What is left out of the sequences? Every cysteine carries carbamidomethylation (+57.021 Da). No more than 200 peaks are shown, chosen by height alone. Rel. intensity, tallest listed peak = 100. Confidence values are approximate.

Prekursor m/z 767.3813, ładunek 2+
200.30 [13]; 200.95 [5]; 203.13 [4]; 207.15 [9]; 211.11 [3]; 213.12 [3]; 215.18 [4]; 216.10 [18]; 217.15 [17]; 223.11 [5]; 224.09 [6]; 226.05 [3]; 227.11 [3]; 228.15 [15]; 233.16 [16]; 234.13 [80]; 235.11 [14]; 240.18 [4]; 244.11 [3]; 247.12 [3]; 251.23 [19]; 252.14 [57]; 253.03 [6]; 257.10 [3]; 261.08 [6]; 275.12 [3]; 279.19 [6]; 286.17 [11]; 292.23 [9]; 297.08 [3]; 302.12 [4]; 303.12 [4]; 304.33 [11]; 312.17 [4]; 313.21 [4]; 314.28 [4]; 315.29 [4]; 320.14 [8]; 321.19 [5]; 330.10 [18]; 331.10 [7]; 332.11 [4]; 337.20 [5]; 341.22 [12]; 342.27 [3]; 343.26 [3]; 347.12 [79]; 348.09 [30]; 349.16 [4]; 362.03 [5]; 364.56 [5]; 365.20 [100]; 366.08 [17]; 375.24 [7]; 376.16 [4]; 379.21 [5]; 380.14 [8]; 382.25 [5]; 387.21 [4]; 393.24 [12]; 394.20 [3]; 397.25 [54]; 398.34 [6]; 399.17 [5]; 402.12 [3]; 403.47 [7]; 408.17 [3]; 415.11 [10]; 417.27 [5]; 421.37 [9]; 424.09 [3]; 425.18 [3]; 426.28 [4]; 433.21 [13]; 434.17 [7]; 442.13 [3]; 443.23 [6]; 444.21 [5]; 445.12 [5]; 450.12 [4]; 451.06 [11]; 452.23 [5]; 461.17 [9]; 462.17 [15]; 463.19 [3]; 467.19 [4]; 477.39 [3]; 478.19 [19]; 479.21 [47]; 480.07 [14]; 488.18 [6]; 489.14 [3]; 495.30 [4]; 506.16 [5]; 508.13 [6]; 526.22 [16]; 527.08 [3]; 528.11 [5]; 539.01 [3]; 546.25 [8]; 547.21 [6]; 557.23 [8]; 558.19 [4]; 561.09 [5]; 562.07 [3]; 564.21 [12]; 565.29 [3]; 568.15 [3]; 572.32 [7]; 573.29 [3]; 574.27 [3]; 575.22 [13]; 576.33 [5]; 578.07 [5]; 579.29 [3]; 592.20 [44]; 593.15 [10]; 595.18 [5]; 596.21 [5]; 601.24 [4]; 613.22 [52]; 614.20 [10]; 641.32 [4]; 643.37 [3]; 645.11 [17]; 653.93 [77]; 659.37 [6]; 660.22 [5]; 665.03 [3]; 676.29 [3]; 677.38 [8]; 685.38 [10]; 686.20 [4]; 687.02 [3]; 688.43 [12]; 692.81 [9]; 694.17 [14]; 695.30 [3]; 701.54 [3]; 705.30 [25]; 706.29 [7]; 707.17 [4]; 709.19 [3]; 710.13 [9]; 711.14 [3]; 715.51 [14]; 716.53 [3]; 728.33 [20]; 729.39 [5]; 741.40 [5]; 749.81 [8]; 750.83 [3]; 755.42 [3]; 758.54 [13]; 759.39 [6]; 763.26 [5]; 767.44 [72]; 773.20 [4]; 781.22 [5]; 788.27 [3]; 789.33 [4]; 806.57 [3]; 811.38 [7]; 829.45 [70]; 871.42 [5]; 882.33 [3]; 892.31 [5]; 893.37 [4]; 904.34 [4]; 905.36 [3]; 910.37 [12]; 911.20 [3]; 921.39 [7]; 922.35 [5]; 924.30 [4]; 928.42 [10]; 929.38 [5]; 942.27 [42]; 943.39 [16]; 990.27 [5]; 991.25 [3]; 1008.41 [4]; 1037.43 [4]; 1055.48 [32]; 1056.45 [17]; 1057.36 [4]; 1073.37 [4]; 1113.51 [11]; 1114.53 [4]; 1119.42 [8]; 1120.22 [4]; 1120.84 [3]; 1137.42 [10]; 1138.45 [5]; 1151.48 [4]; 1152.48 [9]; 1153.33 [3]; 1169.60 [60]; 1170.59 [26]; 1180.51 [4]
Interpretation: NLHNLITDSEYSK
Certainty: 99%
Modifications: none
Formula: C66H104N18O24
Matched intensity: 53%
Bond coverage: 10 of 12
Precursor neutral mass: 1532.748 Da
Residues the ladder does not order: N1-L2, S12-K13
Interpreted peaks:
211.11,b2-NH3
216.10,y2-H2O
228.15,b2
234.13,y2
337.20,a3
347.12,b3-H2O
365.20,b3
366.08,b3 isotope
379.21,y3-H2O
397.25,y3
398.34,y3 isotope
461.17,b4-H2O
462.17,b4-NH3
463.19,b4-NH3 isotope
479.21,b4
480.07,b4 isotope
526.22,y4
527.08,y4 isotope
564.21,a5
575.22,b5-NH3
576.33,b5-NH3 isotope
592.20,b5
593.15,b5 isotope
613.22,y5
614.20,y5 isotope
653.93,y11++
677.38,a6
688.43,b6-NH3
705.30,b6
706.29,b6 isotope
728.33,y6
729.39,y6 isotope
758.54,prec-H2O++
829.45,y7
921.39,b8
922.35,b8 isotope
942.27,y8
943.39,y8 isotope
1008.41,b9
1055.48,y9
1056.45,y9 isotope
1119.42,b10-H2O
1120.22,b10-H2O isotope
1137.42,b10
1138.45,b10 isotope
1152.48,y10-NH3
1153.33,y10-NH3 isotope
1169.60,y10
1170.59,y10 isotope

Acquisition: Taxon: Bacillus subtilis subsp. subtilis NCIB 3610 = ATCC 6051 = DSM 10. Experimental condition: strain: NCIB 3610; material: pellicle biofilm cells; time: 32 h. enzyme=trypsin. The data were collected using HCD fragmentation. Fragments were measured at unit resolution, so match them within 0.5 m/z.